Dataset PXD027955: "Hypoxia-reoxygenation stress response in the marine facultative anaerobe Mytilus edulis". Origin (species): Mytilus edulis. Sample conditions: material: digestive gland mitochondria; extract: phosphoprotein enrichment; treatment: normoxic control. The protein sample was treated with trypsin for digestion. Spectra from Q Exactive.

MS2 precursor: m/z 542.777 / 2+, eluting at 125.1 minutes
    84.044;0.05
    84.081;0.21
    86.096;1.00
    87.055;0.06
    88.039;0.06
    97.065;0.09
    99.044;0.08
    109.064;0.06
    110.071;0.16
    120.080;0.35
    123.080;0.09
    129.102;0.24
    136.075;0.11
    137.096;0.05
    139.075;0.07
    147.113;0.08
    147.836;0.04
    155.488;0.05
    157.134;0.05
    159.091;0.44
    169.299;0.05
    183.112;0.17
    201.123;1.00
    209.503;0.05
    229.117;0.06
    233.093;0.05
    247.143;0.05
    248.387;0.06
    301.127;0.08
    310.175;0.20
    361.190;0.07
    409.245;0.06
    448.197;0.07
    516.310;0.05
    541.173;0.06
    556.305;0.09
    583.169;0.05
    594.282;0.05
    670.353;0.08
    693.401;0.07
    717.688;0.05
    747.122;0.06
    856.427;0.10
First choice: DLWNFVYK
Confidence in the match: firm
Other possibilities: none
Formula: C54H73N11O13; Monoisotopic mass: 1083.5389 Da; Share of listed intensity explained: 73%; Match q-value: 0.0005; Protein match: TRAPPC6 (MEDL_14079, A0A8S3QXF9); Order not shown by the fragments: D1-L2
Fragment ions:
| m/z | ion |
|---|---|
| 147.11 | y1 |
| 310.18 | y2 |
| 409.25 | y3 |
| 556.31 | y4 |
| 670.35 | y5 |
| 856.43 | y6 |
| 229.12 | b2 |
| 129.10 | y1-18 |
| 88.04 | a1 |
| 201.12 | a2 |
| 247.14 | internal-FV |
| 301.13 | internal-WN |
| 448.20 | internal-WNF |
| 84.08 | immonium K-17 |
| 86.10 | immonium L/I |
| 87.06 | immonium N |
| 120.08 | immonium F |
| 136.08 | immonium Y |
| 159.09 | immonium W |